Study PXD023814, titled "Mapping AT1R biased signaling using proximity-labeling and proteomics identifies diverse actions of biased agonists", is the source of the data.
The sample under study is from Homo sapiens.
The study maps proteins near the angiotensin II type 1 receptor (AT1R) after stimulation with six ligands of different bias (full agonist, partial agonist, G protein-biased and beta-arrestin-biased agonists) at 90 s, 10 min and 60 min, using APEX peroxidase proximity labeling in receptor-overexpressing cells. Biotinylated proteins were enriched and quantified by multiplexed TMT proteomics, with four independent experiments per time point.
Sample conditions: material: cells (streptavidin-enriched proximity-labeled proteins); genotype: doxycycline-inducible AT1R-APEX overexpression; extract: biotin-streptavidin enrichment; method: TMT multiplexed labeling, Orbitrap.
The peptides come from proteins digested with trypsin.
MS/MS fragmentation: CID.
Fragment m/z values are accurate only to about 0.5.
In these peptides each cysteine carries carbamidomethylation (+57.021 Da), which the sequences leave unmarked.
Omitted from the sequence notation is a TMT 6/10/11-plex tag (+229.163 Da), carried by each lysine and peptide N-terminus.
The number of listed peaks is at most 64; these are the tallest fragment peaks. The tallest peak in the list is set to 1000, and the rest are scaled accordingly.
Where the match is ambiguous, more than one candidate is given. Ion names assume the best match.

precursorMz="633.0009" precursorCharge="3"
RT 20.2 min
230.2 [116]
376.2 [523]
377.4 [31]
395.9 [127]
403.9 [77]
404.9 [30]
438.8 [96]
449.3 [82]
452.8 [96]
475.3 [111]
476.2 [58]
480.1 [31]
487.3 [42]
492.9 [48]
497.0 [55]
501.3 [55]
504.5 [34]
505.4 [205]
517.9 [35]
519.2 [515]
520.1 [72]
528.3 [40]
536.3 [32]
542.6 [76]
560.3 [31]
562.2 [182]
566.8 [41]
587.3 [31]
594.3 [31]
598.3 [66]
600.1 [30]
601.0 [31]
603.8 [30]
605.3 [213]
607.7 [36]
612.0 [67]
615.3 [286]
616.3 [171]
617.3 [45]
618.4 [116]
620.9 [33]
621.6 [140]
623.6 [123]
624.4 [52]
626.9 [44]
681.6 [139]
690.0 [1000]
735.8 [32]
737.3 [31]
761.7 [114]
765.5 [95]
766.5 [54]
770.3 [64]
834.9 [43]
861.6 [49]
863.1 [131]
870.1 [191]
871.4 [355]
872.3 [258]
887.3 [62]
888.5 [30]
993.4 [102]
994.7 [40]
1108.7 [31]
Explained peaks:
690.0 → y9 2+
376.2 → y1
519.2 → b3
505.4 → y2
395.9 → b5 2+
618.4 → y3
761.7 → b11 2+
993.4 → y6
452.8 → b6 2+
765.5 → y4
520.1 → b3 M+1
766.5 → y4 M+1
487.3 → y2-H2O
566.8 → b8 2+
377.4 → y1 M+1
Candidates, best first:
* SSDDRNPMFLEK | secure
Modifications: only the fixed ones; Elemental formula: C76[13C]8H135N19[15N]2O26S; Precursor mass error: -0.4 ppm; Bond coverage: 7 of 11; Neutral mass: 1895.981 Da; Order not fixed by the main ion series: S1-D3, D4-R5, P7-M8